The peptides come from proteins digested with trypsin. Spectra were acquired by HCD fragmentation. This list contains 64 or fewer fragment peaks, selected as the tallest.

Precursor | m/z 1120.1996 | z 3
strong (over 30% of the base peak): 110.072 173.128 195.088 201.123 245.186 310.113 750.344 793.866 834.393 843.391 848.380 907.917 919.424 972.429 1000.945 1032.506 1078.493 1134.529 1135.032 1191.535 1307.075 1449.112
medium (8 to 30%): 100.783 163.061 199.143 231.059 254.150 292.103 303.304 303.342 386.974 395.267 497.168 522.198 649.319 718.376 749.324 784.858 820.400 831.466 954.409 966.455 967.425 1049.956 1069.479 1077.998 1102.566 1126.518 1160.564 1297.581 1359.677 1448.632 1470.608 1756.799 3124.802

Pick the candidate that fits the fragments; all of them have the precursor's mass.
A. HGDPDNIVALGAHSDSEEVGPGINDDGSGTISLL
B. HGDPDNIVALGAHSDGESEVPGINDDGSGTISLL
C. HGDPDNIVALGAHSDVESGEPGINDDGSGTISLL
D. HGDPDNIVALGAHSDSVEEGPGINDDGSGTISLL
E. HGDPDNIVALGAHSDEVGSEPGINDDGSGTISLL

(D)
Matched b and y ions: 17 for A, 16 for B, 16 for C, 19 for D and 15 for E.

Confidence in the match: secure, 99%
Identified fragments: 110.072 (imm. H); 173.128 (int(IS-CO)); 195.088 (b2); 201.123 (int(IS)); 231.059 (int(DD)); 245.186 (y2); 292.103 (b3-H2O); 310.113 (b3); 522.198 (b5); 649.319 (b13++); 749.324 (b7); 750.344 (b15++); 784.858 (b16-H2O++); 793.866 (b16++); 834.393 (b17-H2O++); 843.391 (b17++); 848.380 (b8); 907.917 (b18++); 919.424 (b9); 972.429 (b19++); 1000.945 (b20++); 1032.506 (b10); 1069.479 (b22-NH3++); 1077.998 (b22++); 1126.518 (y23-H2O++); 1134.529 (b23++); 1160.564 (b12); 1191.535 (b24++); 1297.581 (b26-H2O++); 1448.632 (b30-H2O++); 1449.112 (b30-NH3++)